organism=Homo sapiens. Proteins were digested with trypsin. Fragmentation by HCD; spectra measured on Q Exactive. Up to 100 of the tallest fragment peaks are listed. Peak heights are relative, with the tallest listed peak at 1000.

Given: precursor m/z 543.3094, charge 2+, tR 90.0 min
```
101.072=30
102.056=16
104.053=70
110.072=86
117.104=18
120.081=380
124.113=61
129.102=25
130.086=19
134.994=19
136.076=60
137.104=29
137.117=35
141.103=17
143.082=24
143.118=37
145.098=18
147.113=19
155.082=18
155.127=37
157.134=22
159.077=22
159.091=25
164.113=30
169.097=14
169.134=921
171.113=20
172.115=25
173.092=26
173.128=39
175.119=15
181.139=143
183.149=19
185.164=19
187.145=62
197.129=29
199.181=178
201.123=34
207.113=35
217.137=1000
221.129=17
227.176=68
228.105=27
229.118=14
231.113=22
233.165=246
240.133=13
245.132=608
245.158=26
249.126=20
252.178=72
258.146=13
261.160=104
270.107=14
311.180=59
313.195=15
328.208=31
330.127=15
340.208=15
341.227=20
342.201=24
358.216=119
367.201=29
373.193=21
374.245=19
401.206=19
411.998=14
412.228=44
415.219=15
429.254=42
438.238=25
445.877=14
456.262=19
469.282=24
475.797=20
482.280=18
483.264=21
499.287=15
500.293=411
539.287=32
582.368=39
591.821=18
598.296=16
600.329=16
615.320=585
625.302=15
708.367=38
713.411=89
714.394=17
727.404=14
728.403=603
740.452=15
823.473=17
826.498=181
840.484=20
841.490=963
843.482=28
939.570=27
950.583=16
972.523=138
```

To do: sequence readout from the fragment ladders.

The 2+ precursor ion, m/z 543.3094, has neutral mass 1084.604 Da.

y series read C-terminus first; origin at water plus a proton (19.018):
y1 181.139: +162.121 = R(+6.02)
y2 328.208: +147.069 = F
y3 429.254: +101.046 = T
y4 500.293: +71.039 = A
y5 615.320: +115.027 = D
y6 728.403: +113.083 = L/I
y7 841.490: +113.087 = L/I
y8 972.523: +131.033 = M
Last y ion to whole peptide (MH+): 113.09 = L/I

From the N-terminus, the b series, with one proton (1.007) as its origin:
b2 245.132: +244.125 = maybe F + P, or L/I + M; order not shown
b3 358.216: +113.084 = L/I

The matching peptide is LMLLDATFR(+6); 1084.605 Da is its calculated mass. The steps do not tell L from I, so the letters chosen there are not shown by the ladders.

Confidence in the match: secure, 99%
Peak identities:
y1 181.139
y2 328.208
y3 429.254
y4 500.293
y5 615.320
y6 728.403
y7 841.490
y8 972.523
b2 245.132
b3 358.216
y1-NH3 164.113
y2-NH3 311.180
y3-NH3 412.228
y4-H2O 482.280
y4-NH3 483.264
y5-NH3 598.296
y7-H2O 823.473
b3-H2O 340.208
a2 217.137
int. AT-CO 145.098
int. AT-H2O 155.082
int. AT 173.092
int. LL-CO 199.181
int. LD-CO 201.123
int. TF-CO 221.129
int. LL 227.176
int. LD 229.118
int. TF-H2O 231.113
int. TF 249.126
int. LLD 342.201
int. LDAT 401.206
immonium M 104.053
immonium F 120.081